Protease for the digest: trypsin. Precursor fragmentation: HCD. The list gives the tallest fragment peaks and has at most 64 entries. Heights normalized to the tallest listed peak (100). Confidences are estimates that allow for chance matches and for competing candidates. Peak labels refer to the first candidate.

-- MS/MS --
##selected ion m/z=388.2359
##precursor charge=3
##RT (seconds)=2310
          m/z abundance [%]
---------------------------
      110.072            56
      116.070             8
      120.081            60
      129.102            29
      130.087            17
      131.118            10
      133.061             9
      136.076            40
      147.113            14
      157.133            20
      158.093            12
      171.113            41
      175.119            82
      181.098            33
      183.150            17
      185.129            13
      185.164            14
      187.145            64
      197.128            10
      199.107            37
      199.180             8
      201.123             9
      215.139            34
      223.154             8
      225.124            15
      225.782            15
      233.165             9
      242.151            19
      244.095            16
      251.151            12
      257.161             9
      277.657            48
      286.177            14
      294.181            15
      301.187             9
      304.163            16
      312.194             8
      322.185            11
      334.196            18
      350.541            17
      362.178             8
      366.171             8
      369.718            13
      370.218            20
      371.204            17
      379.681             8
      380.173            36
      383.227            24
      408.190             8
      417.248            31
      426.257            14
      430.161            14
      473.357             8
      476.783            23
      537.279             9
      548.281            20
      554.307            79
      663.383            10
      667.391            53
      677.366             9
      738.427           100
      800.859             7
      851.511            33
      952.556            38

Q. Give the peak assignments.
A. 110.072 H immonium, 157.133 internal-LA-CO, 158.093 y1-NH3, 171.113 internal-PT-CO, 175.119 y1, 181.098 internal-PT-H2O, 183.150 a2, 185.129 internal-LA, 187.145 internal-TL-CO, 197.128 internal-TL-H2O, 199.107 internal-PT, 215.139 internal-TL, 223.154 internal-IH-CO, 251.151 internal-IH, 277.657 y4 2+, 286.177 internal-TLA, 294.181 b3-H2O, 304.163 y2, 312.194 b3, 334.196 y5 2+, 350.541 y9 3+, 369.718 y6 2+, 383.227 internal-PTLA, 417.248 y3, 426.257 y7 2+, 476.783 y8 2+, 537.279 y4-NH3, 554.307 y4, 667.391 y5, 738.427 y6, 851.511 y7, 952.556 y8

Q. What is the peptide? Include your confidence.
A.
* IPTLAIHLER [99%]